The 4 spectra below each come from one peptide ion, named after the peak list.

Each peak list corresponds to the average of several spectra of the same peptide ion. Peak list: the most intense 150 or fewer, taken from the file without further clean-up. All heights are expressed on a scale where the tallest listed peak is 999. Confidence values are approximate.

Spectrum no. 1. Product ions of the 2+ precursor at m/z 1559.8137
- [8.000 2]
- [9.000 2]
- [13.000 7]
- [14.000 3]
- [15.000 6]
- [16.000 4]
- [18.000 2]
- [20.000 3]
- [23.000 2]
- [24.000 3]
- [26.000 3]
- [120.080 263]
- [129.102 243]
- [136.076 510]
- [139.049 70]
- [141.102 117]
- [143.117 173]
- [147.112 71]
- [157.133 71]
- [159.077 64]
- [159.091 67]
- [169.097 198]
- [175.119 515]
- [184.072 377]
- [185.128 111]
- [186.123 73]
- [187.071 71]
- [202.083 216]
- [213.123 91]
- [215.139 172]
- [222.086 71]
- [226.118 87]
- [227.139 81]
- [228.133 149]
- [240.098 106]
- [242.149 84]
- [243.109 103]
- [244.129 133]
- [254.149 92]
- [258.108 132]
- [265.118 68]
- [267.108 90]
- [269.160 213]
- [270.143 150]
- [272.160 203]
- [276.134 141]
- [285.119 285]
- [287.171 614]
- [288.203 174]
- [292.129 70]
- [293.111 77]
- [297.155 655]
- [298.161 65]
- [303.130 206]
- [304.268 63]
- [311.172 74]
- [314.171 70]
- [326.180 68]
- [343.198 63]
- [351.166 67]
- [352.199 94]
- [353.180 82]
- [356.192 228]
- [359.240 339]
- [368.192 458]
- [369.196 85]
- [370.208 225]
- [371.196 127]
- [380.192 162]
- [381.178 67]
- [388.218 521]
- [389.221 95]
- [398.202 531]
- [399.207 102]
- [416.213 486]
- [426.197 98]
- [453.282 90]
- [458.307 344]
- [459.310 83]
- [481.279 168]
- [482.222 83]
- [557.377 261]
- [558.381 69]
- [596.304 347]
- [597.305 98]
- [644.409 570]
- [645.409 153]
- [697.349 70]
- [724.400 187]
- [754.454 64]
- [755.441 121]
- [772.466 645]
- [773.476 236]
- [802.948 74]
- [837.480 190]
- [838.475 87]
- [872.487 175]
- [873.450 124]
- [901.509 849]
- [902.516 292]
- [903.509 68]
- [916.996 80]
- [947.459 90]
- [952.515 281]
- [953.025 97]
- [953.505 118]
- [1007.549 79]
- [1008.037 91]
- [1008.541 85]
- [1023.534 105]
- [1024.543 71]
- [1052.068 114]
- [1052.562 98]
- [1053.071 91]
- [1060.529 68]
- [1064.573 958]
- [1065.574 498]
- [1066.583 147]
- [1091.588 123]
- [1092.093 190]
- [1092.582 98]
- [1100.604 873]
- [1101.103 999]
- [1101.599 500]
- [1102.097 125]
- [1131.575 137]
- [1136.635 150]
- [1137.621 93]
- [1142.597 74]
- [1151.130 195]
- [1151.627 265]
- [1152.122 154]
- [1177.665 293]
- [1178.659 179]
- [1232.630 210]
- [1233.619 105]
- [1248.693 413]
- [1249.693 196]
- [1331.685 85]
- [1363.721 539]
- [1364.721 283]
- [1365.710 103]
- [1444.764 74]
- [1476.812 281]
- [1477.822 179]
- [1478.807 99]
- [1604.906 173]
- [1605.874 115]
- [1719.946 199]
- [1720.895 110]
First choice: M[Oxidation]NNKGSGLTPAQALDKLDALYEQSVVALR (0.99)
Annotation: y1 at 175.12; y2 at 288.20; y3 at 359.24; y4 at 458.31; y5 at 557.38; y6 at 644.41; y7 at 772.47; y8 at 901.51; y9 at 1064.57; y10 at 1177.67; y11 at 1248.69; y12 at 1363.72; y13 at 1476.81; y14 at 1604.91; y14++ at 802.95; y19++ at 1052.07; y20++ at 1100.60; y21++ at 1151.13; y7-H2O at 754.45; y7-NH3 at 755.44; y18-H2O++ at 1007.55; y18-NH3++ at 1008.04; y20-H2O++ at 1091.59; y20-NH3++ at 1092.09; b11-CH4SO at 1023.53; int. PA-CO at 141.10; int. AL-CO at 157.13; int. DA-CO at 159.08; int. PA at 169.10; int. GSG-H2O at 184.07; int. AL at 185.13; int. KG at 186.12; int. DA at 187.07; int. GSG at 202.08; int. LT at 215.14; int. EQ-H2O at 240.10; int. DK at 244.13; int. GLT-H2O at 254.15; int. EQ at 258.11; int. YE-CO at 265.12; int. TPA at 270.14; int. GLT at 272.16; int. YE at 293.11; int. PAQ at 297.16; int. PAQA at 368.19; int. TPAQ at 398.20; int. PAQAL at 481.28; int. PAQALD at 596.30; imm Y at 136.08; int. PAQ 13C at 298.16; int. PAQA 13C at 369.20; int. TPAQ 13C at 399.21; y4 13C at 459.31; y5 13C at 558.38; int. PAQALD 13C at 597.31; y6 13C at 645.41; y7 13C at 773.48; y8 13C at 902.52; y8 13C2 at 903.51; y18-NH3++ 13C at 1008.54; b11-CH4SO 13C at 1024.54; y19++ 13C at 1052.56; y19++ 13C2 at 1053.07; y9 13C at 1065.57; y9 13C2 at 1066.58; y20-NH3++ 13C at 1092.58; y20++ 13C at 1101.10; y20++ 13C2 at 1101.60; y20++ 13C3 at 1102.10; y21++ 13C at 1151.63; y21++ 13C2 at 1152.12; y10 13C at 1178.66; y11 13C at 1249.69; y12 13C at 1364.72; y12 13C2 at 1365.71; y13 13C at 1477.82; y13 13C2 at 1478.81

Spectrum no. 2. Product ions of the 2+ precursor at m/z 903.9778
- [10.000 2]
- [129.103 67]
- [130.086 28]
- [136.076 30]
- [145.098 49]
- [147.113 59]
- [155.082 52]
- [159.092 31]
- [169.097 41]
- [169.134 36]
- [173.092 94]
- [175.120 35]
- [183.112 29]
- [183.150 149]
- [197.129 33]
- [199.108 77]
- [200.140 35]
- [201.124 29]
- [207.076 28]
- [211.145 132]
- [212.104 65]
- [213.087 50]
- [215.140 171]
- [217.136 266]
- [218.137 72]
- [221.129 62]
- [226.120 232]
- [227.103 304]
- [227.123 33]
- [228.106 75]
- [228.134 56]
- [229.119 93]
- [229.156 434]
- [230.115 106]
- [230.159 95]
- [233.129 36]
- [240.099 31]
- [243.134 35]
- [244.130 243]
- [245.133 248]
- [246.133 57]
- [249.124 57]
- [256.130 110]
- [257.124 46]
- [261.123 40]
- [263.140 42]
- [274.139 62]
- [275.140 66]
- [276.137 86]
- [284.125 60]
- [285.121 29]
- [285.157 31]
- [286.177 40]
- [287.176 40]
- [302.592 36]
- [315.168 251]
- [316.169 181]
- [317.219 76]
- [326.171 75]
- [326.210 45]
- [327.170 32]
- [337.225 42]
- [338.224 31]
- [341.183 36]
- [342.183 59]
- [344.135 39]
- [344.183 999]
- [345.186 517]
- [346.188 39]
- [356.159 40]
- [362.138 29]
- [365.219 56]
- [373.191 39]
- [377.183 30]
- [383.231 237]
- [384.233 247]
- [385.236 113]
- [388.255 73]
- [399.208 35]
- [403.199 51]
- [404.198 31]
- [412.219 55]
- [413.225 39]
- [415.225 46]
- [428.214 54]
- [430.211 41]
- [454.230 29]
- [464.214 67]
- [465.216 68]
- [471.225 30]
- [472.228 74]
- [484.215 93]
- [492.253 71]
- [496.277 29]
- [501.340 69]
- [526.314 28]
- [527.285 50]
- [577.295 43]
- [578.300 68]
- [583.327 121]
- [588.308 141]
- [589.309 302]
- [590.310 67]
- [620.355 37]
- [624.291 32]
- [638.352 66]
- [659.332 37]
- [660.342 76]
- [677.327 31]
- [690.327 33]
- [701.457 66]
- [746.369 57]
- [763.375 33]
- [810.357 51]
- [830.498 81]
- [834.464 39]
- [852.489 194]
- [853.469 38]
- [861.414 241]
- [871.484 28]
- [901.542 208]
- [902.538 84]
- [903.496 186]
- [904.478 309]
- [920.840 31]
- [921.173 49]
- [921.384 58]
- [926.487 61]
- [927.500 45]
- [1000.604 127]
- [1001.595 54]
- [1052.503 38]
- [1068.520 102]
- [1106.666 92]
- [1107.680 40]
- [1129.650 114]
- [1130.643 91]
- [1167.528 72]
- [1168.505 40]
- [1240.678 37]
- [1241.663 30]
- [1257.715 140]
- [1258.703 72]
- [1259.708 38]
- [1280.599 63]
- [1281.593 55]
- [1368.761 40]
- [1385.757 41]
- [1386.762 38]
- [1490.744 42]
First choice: TATF[Deamidated]QQEVAESILAGIK (0.99)
Annotation: y1 at 147.11; y3 at 317.22; y4 at 388.26; y5 at 501.34; y7 at 701.46; y8 at 830.50; y9 at 901.54; y10 at 1000.60; y11 at 1129.65; y12 at 1257.72; y13 at 1385.76; b2 at 173.09; b3 at 274.14; b14 at 1490.74; y1-H2O at 129.10; y1-NH3 at 130.09; y12-NH3 at 1240.68; y12-H2O++ at 620.36; b2-H2O at 155.08; b3-H2O at 256.13; a2 at 145.10; y9 13C at 902.54; y10 13C at 1001.60; y11 13C at 1130.64; y12-NH3 13C at 1241.66; y12 13C at 1258.70; y12 13C2 at 1259.71; y13 13C at 1386.76

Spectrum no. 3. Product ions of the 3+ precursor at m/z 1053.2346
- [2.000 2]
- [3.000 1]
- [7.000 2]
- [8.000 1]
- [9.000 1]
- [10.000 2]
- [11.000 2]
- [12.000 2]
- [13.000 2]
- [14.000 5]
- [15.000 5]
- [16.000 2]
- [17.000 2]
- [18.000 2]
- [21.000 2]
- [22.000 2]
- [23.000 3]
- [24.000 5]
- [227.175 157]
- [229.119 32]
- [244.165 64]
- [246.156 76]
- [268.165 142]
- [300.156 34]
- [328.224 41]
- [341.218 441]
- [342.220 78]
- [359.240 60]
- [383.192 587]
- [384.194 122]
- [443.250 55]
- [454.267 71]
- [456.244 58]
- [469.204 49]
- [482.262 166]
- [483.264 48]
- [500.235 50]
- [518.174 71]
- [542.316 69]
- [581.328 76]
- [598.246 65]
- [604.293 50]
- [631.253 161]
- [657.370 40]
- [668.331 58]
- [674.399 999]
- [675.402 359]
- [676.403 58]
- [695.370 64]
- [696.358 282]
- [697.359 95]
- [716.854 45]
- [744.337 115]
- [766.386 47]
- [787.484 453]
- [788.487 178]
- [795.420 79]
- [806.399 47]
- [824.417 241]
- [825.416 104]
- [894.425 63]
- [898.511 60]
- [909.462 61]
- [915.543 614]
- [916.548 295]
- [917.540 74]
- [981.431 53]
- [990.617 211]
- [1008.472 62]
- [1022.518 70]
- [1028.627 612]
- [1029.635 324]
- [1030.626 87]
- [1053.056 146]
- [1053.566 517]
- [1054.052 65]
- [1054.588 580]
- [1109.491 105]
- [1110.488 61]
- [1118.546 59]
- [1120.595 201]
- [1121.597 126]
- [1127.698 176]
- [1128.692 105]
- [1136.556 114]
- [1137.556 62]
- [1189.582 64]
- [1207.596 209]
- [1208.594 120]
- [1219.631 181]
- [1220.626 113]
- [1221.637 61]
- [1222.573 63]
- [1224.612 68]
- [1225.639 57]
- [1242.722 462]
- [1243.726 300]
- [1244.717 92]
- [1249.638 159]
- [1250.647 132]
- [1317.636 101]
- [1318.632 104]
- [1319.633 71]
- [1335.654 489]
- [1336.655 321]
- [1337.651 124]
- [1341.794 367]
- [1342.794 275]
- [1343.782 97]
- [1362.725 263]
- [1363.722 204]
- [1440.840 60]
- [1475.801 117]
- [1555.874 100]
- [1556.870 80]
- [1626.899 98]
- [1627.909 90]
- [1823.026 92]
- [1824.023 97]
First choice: IITDVH[Oxidation]EPSQAQPVADVVDVIQLPAFLAR (0.99)
Annotation: y2 at 246.16; y3 at 359.24; y6 at 674.40; y7 at 787.48; y8 at 915.54; y9 at 1028.63; y10 at 1127.70; y11 at 1242.72; y12 at 1341.79; y13 at 1440.84; y14 at 1555.87; y15 at 1626.90; y17 at 1823.03; b2 at 227.18; b3 at 328.22; b4 at 443.25; b5 at 542.32; b6 at 695.37; b7 at 824.42; b10 at 1136.56; b11 at 1207.60; b11++ at 604.29; b12 at 1335.65; b12++ at 668.33; b13++ at 716.85; b14++ at 766.39; y6-NH3 at 657.37; y8-NH3 at 898.51; b7-H2O at 806.40; b10-H2O at 1118.55; b11-H2O at 1189.58; b12-H2O at 1317.64; b12-NH3 at 1318.63; int. PVA at 268.17; int. VIQ at 341.22; int. PVAD at 383.19; int. PSQA at 384.19; int. DVIQ at 456.24; int. TDVH[Oxidation] at 469.20; int. PVADV at 482.26; int. PVADVV at 581.33; int. VIQ 13C at 342.22; int. PVADV 13C at 483.26; y6 13C at 675.40; y6 13C2 at 676.40; y7 13C at 788.49; b7 13C at 825.42; y8 13C at 916.55; y8 13C2 at 917.54; y9 13C at 1029.64; y9 13C2 at 1030.63; y10 13C at 1128.69; b10 13C at 1137.56; b11 13C at 1208.59; y11 13C at 1243.73; y11 13C2 at 1244.72; b12-NH3 13C at 1319.63; b12 13C at 1336.66; b12 13C2 at 1337.65; y12 13C at 1342.79; y12 13C2 at 1343.78; y14 13C at 1556.87; y15 13C at 1627.91; y17 13C at 1824.02

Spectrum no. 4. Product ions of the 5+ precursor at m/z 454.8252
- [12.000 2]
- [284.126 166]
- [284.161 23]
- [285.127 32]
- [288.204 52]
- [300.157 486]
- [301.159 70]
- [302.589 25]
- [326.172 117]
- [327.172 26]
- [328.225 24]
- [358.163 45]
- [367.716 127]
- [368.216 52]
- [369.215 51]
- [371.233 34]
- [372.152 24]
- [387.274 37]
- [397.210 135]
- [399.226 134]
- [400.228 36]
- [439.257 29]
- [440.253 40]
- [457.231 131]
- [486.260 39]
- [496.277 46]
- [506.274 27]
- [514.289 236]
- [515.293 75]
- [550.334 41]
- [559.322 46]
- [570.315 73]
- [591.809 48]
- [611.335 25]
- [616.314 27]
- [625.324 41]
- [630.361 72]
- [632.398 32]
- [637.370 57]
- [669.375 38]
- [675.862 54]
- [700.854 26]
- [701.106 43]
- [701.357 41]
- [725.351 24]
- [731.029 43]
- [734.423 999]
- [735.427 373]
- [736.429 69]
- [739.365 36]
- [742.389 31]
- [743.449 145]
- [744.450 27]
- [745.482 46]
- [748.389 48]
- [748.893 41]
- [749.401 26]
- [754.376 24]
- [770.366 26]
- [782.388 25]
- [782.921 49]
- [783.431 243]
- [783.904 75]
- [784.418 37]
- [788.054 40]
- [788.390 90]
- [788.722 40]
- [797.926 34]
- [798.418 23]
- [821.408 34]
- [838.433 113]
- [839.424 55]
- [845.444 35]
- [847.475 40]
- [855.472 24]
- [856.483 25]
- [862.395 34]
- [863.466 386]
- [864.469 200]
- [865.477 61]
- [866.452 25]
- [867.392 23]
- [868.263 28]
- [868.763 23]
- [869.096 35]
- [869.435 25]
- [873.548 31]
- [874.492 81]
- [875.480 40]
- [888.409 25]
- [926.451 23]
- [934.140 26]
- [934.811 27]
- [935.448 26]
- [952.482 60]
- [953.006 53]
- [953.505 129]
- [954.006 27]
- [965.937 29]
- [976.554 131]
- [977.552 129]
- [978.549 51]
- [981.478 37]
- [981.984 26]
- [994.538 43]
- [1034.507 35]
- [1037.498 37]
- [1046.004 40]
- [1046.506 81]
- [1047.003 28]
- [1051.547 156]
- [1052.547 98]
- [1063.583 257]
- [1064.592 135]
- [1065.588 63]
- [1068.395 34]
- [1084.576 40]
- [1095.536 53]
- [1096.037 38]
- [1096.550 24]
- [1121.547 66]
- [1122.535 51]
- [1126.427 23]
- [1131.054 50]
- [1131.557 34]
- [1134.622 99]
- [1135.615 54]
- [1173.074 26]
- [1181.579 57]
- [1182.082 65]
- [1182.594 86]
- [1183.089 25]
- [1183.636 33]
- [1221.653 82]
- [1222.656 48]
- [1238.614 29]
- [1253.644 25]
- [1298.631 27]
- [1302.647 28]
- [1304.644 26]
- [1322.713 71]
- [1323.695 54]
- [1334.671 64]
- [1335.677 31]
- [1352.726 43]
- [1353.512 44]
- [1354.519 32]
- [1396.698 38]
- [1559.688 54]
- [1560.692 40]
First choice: DLAVSSGSAC[Carbamidomethyl]TSASLEPSYVLR (0.99)
Annotation: y2 at 288.20; y3 at 387.27; y4 at 550.33; y5 at 637.37; y6 at 734.42; y6++ at 367.72; y7 at 863.47; y8 at 976.55; y9 at 1063.58; y10 at 1134.62; y11 at 1221.65; y11++ at 611.34; y12 at 1322.71; b3 at 300.16; b4 at 399.23; b5 at 486.26; b9 at 788.39; b9-H2O at 770.37; a4 at 371.23; b3 13C at 301.16; y6++ 13C at 368.22; b4 13C at 400.23; y6 13C at 735.43; y6 13C2 at 736.43; y7 13C at 864.47; y7 13C2 at 865.48; y8 13C at 977.55; y8 13C2 at 978.55; y9 13C at 1064.59; y9 13C2 at 1065.59; y10 13C at 1135.62; y11 13C at 1222.66; y12 13C at 1323.70

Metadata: Source organism: Escherichia coli. Method used for fragmentation: HCD.